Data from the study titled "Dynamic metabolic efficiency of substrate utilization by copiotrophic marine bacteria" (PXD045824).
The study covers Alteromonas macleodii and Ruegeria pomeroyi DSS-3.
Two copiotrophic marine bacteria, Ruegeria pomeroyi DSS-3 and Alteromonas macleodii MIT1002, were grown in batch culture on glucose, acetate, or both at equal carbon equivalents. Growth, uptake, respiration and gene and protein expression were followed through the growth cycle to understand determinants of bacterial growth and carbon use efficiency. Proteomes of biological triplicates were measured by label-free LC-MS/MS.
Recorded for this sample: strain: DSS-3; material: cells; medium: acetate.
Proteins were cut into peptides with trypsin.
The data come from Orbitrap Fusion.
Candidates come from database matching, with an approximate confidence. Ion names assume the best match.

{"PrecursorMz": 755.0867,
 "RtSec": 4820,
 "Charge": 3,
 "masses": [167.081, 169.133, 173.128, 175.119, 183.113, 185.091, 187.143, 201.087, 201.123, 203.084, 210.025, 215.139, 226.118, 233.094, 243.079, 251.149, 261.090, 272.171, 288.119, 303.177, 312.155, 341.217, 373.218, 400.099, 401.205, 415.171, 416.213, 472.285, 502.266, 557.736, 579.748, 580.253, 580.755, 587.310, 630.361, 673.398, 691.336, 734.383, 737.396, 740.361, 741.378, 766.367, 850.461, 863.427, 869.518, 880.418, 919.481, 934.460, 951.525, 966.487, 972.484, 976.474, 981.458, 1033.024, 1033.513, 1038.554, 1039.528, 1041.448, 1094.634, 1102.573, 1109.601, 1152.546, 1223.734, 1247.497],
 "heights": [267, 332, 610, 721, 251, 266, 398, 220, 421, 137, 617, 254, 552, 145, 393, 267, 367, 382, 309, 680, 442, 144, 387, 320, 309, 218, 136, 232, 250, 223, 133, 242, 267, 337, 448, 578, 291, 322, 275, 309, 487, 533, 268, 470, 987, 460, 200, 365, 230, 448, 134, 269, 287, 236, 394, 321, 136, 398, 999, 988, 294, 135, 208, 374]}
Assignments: 175.119 [y1]; 673.398 [y7]; 869.518 [y9]; 1094.634 [y11]; 201.123 [b2]; 401.205 [b4]; 183.113 [b2-H2O]; 312.155 [b3-H2O]; 737.396 [b13-H2O 2+]; 173.128 [a2]; 288.119 [SEA internal]; 415.171 [NYH internal]
ID: LSEALNYHLKPQPVAITAAAR, good, 90%
Mods: none | Elemental formula: C102H167N29O29 | Calculated mass: 2262.2485 Da | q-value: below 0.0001 | Protein: tRNA pseudouridine synthase A (truA, Q5LNR0) | Protein positions: 75-95 | Residues whose order the peaks leave open: L1-S2, E3-A4, L5-K10, P11-Q12, P13-V14, A15-A20